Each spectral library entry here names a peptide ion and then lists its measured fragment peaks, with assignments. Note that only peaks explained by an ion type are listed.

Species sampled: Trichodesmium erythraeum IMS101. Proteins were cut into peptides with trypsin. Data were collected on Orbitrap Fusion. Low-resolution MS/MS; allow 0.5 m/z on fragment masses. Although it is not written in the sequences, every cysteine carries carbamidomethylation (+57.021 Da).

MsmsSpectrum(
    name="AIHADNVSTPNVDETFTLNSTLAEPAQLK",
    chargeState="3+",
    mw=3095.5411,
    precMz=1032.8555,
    mz_values=np.array([260.1, 322.1, 388.1, 459.2, 556.2, 557.3, 610.2, 622.2, 721.2, 722.3, 732.6, 756.3, 869.4, 891.4, 892.3, 909.3, 910.3, 1040.4, 1057.4, 1120.4, 1171.5, 1172.5]),
    intensity_values=np.array([9, 14, 9, 12, 100, 34, 12, 20, 49, 26, 9, 37, 14, 19, 23, 29, 9, 13, 9, 12, 18, 13]),
    ann=["y2", "b3", "y3", "y4", "y5", "y5+i", "b12^2", "b6", "b7", "b7+i", "b14^2", "y7", "y8", "b9-H2O", "b9-NH3", "b9", "b9+i", "y10-NH3", "y10", "b11", "y11", "y11+i"]
)
How sure: almost certain, 99%

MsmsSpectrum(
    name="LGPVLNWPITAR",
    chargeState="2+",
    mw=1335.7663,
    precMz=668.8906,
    mz_values=np.array([175.1, 330.1, 339.2, 367.2, 540.2, 557.3, 558.3, 743.3, 744.3, 857.4, 858.4, 970.4, 971.5, 1069.5]),
    intensity_values=np.array([24, 11, 29, 14, 10, 94, 21, 52, 13, 100, 33, 82, 34, 16]),
    ann=["y1", "y3-NH3", "a4", "b4", "y5-NH3", "y5", "y5+i", "y6", "y6+i", "y7", "y7+i", "y8", "y8+i", "y9"]
)
How sure: almost certain, 99%

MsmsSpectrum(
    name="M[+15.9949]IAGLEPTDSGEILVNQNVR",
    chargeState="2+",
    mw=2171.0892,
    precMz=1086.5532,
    mz_values=np.array([233.1, 332.1, 389.2, 474.2, 502.2, 516.1, 603.3, 630.2, 700.4, 842.4, 1141.4, 1228.5, 1343.6, 1541.6, 1542.7]),
    intensity_values=np.array([36, 21, 31, 40, 27, 37, 25, 35, 21, 80, 23, 21, 37, 87, 100]),
    ann=["a2", "b3", "b4", "a5", "b5", "y4", "a6", "y5", "a7", "y7", "y10", "y11", "y12", "y14", "b15"]
)
How sure: almost certain, 99%